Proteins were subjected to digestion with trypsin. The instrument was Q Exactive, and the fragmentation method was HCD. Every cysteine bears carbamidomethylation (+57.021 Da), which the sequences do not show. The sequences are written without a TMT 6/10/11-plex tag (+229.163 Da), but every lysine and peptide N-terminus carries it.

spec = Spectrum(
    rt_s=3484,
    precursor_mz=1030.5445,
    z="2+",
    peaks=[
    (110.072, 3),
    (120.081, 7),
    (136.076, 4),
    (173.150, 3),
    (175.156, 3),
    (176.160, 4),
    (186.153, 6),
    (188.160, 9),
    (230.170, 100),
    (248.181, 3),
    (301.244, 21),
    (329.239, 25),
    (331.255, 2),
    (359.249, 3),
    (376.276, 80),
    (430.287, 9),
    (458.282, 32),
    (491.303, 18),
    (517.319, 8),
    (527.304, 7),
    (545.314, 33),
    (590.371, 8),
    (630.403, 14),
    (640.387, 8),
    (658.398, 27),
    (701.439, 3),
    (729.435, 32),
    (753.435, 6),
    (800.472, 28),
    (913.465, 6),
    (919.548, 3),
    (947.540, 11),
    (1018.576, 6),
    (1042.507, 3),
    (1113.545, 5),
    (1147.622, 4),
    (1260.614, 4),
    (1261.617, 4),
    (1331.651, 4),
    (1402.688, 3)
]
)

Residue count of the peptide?
It contains 14 residues.

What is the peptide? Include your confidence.
1) VESLAAFAECYVDK: 99%

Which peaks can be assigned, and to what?
ion	m/z
F immonium	120.081
Y immonium	136.076
cleaved tag	230.170
a1	301.244
b1	329.239
y1-NH3	359.249
y1	376.276
a2	430.287
b2	458.282
y2	491.303
a3	517.319
b3-H2O	527.304
b3	545.314
y3	590.371
a4	630.403
b4-H2O	640.387
b4	658.398
a5	701.439
b5	729.435
y4	753.435
b6	800.472
y5	913.465
a7	919.548
b7	947.540
b8	1018.576
y6	1042.507
y7	1113.545
b9	1147.622
y8	1260.614
y8 M+1	1261.617
y9	1331.651
y10	1402.688

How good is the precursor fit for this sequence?
The error is +2.1 ppm relative to the theoretical m/z of 1030.5424.

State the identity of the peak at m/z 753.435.
The annotation at m/z 753.435 is y4, which stands for the last 4 residues (YVDK), charge 1+.